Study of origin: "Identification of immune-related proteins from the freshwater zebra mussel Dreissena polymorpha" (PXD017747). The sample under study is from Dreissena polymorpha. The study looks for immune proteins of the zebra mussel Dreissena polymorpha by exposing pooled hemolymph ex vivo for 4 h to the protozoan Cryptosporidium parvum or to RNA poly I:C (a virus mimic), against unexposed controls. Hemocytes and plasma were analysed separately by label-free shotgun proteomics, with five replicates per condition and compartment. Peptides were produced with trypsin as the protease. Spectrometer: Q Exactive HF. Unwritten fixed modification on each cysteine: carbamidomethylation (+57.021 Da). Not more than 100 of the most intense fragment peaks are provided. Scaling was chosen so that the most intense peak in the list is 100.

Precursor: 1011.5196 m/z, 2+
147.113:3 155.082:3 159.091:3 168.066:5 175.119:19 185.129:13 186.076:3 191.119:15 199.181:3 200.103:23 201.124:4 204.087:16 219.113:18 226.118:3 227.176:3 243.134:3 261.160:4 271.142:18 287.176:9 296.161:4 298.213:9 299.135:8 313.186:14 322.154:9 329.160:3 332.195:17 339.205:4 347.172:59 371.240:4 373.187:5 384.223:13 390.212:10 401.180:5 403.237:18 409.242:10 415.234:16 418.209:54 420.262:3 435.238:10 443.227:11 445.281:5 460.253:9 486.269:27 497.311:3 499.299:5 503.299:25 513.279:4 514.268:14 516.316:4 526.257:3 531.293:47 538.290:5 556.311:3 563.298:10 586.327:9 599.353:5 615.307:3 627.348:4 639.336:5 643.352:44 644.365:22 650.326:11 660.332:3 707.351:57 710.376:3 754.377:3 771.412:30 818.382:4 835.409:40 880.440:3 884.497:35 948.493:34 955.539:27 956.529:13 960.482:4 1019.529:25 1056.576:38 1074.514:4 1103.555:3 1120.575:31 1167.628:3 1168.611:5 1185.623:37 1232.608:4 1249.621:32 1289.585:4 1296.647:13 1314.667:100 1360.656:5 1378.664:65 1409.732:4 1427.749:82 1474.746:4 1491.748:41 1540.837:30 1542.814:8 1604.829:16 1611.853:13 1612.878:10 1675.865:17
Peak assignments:
y(1) 175.119
y(2) 322.154
y(3) 435.238
y(4) 563.298
y(5) 650.326
y(6) 707.351
y(7) 835.409
y(8) 948.493
y(9) 1019.529
y(10) 1120.575
y(11) 1249.621
y(12) 1378.664
y(13) 1491.748
y(14) 1604.829
y(15) 1675.865
b(2) 219.113
b(3) 347.172
b(4) 418.209
b(5) 531.293
y(3)-CH4SO 371.240
y(4)-CH4SO 499.299
y(5)-CH4SO 586.327
y(6)-CH4SO 643.352
y(7)-CH4SO 771.412
y(7)-NH3 818.382
y(8)-CH4SO 884.497
y(9)-CH4SO 955.539
y(10)-CH4SO 1056.576
y(10)-NH3 1103.555
y(11)-CH4SO 1185.623
y(12)-CH4SO 1314.667
y(12)-H2O 1360.656
y(13)-CH4SO 1427.749
y(14)-CH4SO 1540.837
b(3)-H2O 329.160
b(4)-NH3 401.180
b(5)-H2O 513.279
b(5)-NH3 514.268
b(6)-NH3 627.348
a(2) 191.119
a(4) 390.212
a(5) 503.299
internal AL 185.129
internal LI-CO 199.181
internal AQ 200.103
internal LI 227.176
internal IE 243.134
internal AQA 271.142
internal ALI 298.213
internal QAL 313.186
internal AQAL 384.223
Rank 1: FAQALIEETALQGSQLM[+15.9949]R
Reliability: 99%
Close rivals: none in contention
Formula: C87H144N24O29S; Monoisotopic mass: 2021.0252 Da; Intensity explained: 78%; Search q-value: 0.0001; Protein match: Netrin module non-TIMP type domain-containing protein (DPMN_128573, A0A9D4H470); Location: 65-82; Species: Dreissena polymorpha; Precursor neutral mass: 2021.025 Da